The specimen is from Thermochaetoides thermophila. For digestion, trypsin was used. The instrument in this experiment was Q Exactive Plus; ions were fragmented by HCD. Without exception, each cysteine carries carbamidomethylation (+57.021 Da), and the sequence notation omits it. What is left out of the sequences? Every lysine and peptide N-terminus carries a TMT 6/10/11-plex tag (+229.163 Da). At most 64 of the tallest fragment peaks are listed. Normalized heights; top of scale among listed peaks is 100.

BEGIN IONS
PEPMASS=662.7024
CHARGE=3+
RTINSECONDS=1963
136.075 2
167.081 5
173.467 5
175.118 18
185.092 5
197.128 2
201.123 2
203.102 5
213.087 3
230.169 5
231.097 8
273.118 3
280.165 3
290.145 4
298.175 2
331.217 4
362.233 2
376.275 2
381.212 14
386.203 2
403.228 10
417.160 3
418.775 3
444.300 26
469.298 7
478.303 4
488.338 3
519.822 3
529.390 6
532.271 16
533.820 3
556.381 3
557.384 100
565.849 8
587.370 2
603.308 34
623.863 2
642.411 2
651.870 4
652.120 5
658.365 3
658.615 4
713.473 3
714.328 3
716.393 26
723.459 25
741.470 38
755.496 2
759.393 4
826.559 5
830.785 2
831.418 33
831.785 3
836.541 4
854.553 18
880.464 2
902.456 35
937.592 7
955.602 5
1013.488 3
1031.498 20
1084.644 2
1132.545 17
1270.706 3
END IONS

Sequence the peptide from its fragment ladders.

From precursor m/z 662.7024 and charge 3+, the neutral mass comes to 1985.085 Da.

The y-ion series, read from the C-terminus, with a start of 19.018 (water plus a proton):
y1 175.118: +156.100 = R
y2 290.145: +115.027 = D
y3 403.228: +113.083 = L/I
y4 532.271: +129.043 = E
y5 603.308: +71.037 = A
y6 716.393: +113.085 = L/I
y7 831.418: +115.025 = D
y8 902.456: +71.038 = A
y9 1031.498: +129.042 = E
y10 1132.545: +101.047 = T
Between the last y ion and the whole peptide (MH+): 853.55 = an unread stretch

b series | from N-terminus | start H+ (1.007):
b1 331.217: +330.210 = T with the terminal +229.16
b2 444.300: +113.083 = L/I
b3 557.384: +113.084 = L/I
b5 741.470: +184.086 = a gap, perhaps P + S
b6 854.553: +113.083 = L/I
b7 955.602: +101.049 = T
b8 1084.644: +129.042 = E
b? 1270.706: +186.062 = a gap, perhaps W, or A + D, or E + G

Sequence with mass gaps: TLL<184.086>LTEADLAELDR. L stands for leucine or isoleucine, which have the same mass.

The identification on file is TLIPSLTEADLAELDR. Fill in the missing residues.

PS weighs 184.085, for the gap of 184.086.
Its calculated mass is 1985.088 Da, and the precursor gives 1985.085.

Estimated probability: 0.99
Marked peaks:
ion	m/z
b3	557.384
b5	741.470
y8	902.456
y5	603.308
y7	831.418
y6	716.393
b2	444.300
b5-H2O	723.459
y9	1031.498
y1	175.118
b6	854.553
y10	1132.545
y4	532.271
y3	403.228
int(TE)	231.097
b7-H2O	937.592
a3	529.390
int(PS)	185.092
tag ion	230.169
int(TE-CO)	203.102
b7	955.602
a6	826.559
int(PS-H2O)	167.081
b1	331.217
y2	290.145
b6-H2O	836.541
y9-H2O	1013.488
int(TEAD)	417.160
a5	713.473
b10	1270.706
int(TE-H2O)	213.087
int(IPS-H2O)	280.165
y2-NH3	273.118
b8	1084.644
y3-NH3	386.203
int(SL)	201.123
int(IPS)	298.175